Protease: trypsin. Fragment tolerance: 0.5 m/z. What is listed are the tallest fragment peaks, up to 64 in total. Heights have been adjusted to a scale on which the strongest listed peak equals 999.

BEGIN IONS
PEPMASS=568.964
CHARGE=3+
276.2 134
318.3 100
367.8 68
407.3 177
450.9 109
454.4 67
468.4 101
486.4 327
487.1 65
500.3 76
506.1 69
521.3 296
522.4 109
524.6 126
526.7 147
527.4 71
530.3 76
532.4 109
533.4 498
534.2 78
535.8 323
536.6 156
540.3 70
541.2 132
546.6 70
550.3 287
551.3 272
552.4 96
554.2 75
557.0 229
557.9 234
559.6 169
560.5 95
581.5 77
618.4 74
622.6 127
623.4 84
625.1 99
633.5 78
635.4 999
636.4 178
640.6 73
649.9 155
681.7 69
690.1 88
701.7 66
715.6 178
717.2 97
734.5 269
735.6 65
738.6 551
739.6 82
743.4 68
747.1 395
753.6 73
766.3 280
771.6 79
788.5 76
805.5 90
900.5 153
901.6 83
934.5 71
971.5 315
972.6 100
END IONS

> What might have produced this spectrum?
VLNLSIMEAVNNMTR [high]

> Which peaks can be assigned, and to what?
635.4 (y5), 533.4 (y9^2), 747.1 (y13^2), 486.4 (b9^2), 535.8 (b10^2), 971.5 (b9), 521.3 (y4), 766.3 (b14^2), 734.5 (y6), 636.4 (y5+i), 715.6 (b13^2), 407.3 (y3), 649.9 (b12^2), 900.5 (b8), 276.2 (y2), 450.9 (b8^2), 522.4 (y4+i), 318.3 (y5^2), 972.6 (b9+i), 805.5 (y7), 690.1 (y12^2), 901.6 (b8+i), 771.6 (b7), 633.5 (y11^2), 618.4 (y5-17), 640.6 (b6), 527.4 (b5), 934.5 (y8), 367.8 (y6^2), 735.6 (y6+i)

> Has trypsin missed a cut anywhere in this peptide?
No missed cleavages.

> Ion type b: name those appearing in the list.
b5, b6, b7, b8, b9, b10, b12, b13 and b14.

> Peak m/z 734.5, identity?
The annotation at m/z 734.5 is y6, which stands for the last 6 residues (VNNMTR), charge 1+.